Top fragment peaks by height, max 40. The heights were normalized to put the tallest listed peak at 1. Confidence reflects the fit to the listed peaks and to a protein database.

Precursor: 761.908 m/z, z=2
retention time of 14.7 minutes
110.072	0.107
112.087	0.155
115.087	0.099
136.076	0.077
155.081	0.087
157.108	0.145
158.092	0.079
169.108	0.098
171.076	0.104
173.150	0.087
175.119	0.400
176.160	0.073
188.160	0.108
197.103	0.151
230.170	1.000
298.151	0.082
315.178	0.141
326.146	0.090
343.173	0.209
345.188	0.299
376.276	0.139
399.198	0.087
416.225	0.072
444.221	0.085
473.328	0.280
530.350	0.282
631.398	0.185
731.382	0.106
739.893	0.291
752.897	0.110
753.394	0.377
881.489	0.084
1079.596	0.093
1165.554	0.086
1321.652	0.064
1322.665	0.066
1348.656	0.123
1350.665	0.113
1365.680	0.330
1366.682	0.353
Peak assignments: y1 +K(tmt) 376.276; y2 +P 473.328; y3 +G 530.350; y4 +T 631.398; y6 +SY 881.489; y8 +PT 1079.596; b3 +RGE 343.173; b4 +T 444.221; b2-NH3 197.103; b3-NH3 326.146; a3 315.178; a4 416.225; precursor-H2O++ 752.897; precursor-NH3++ 753.394; immonium R-NH3 112.087; immonium Y 136.076; intact tag 230.170
Top hit: RGETPTSYTGPK(tmt) [confident, 99%]
PTMs: a TMT 6/10/11-plex tag on K12
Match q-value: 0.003
Protein match: MAM domain-containing protein 2 (MAMDC2, Q7Z304)
Location: 532-543
Organism: Homo sapiens
Precursor neutral mass: 1521.801 Da

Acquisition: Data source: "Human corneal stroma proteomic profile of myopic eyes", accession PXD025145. The sample under study is from Homo sapiens. Cross-sectional case-control study comparing the corneal stroma proteome of eyes with low versus high myopia, using lenticules removed during small incision lenticule extraction surgery. Nine eyes per group were pooled into three mixtures per group, labelled with TMT and analysed together in one multiplex split into fractions; key proteins were validated by PRM. Sample conditions: run type: fraction series; material: corneal stroma tissue (surgical lenticule); clinical group: myopia; tmt channels: low myopia (3 pools) and high myopia (3 pools); fraction: fraction 2. Enzyme used for proteolysis: trypsin. The measurements used Q Exactive as the mass spectrometer and HCD for fragmentation.